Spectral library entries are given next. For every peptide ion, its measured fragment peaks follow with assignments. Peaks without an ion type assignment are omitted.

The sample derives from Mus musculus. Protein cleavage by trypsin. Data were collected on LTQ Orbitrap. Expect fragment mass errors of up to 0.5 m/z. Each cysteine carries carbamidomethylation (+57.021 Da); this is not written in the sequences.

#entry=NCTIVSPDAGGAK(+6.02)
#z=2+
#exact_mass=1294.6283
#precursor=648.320
Peak m/z       abundance (%)  assignment
--------------------------------------------
1021.69        25             y_11
920.42         21             y_10
807.38         100            y_9
708.47         54             y_8
675.26         7              b_6
639.41         15             p-18(2+)
622.26         2              y_7+i
621.38         19             y_7
605.38         1              y_7-17+i
604.32         3              y_7-17
591.33         3              y_12(2+)
589.23         1              b_5+i
588.27         21             b_5
570.10         6              b_5-18
489.08         15             b_4
471.04         42             b_4-18
409.17         3              y_5
391.28         4              y_5-18
376.13         6              b_3
358.02         14             b_3-18
275.13         15             b_2
$$$$
Conf.: 0.99